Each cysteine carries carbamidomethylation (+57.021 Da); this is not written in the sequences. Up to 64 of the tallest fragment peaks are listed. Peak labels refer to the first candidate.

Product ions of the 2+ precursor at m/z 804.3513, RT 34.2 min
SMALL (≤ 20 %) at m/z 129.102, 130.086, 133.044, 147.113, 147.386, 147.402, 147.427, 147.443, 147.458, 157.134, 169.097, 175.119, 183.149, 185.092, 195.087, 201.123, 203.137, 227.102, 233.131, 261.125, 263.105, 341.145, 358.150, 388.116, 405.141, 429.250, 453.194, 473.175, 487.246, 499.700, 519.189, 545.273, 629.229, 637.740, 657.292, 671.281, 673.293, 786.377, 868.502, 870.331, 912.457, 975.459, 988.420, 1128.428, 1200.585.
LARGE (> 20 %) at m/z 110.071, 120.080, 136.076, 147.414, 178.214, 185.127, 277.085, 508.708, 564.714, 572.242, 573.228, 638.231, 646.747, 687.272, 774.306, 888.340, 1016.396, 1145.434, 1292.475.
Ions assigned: 203.14 = y2; 195.09 = b2; 358.15 = b3; 473.18 = b4; 572.24 = b5; 687.27 = b6; 774.31 = b7; 888.34 = b8; 1016.40 = b9; 508.71 = b9^2; 1145.43 = b10; 573.23 = b10^2; 1292.48 = b11; 646.75 = b11^2; 185.13 = y2-18; 870.33 = b8-18; 499.70 = b9-18^2; 1128.43 = b10-17; 564.71 = b10-17^2; 637.74 = b11-18^2; 638.23 = b11-17^2; 988.42 = a9; 233.13 = internal M(+15.99)I-28; 261.13 = internal M(+15.99)I; 277.09 = internal EM(+15.99); 405.14 = internal QEM(+15.99); 519.19 = internal NQEM(+15.99); 110.07 = immonium H; 136.08 = immonium Y
Sequence: HGYDVDSNQEM(+15.99)IAL (confidence 0.99)
Chemical formula: C67H102N18O26S; Calculated monoisotopic mass: 1606.6933 Da; Error: -3.3 ppm; Cleavages seen: 11 of 13; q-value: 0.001; Cleavage: one end was not made by the enzyme; Residues whose order the peaks leave open: H1-G2, A13-L14

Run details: Recorded for this sample: run type: standard; material: synthetic tryptic peptide pool. The instrument was Orbitrap Fusion ETD, and the fragmentation method was HCD. The sample consists of synthetic peptides.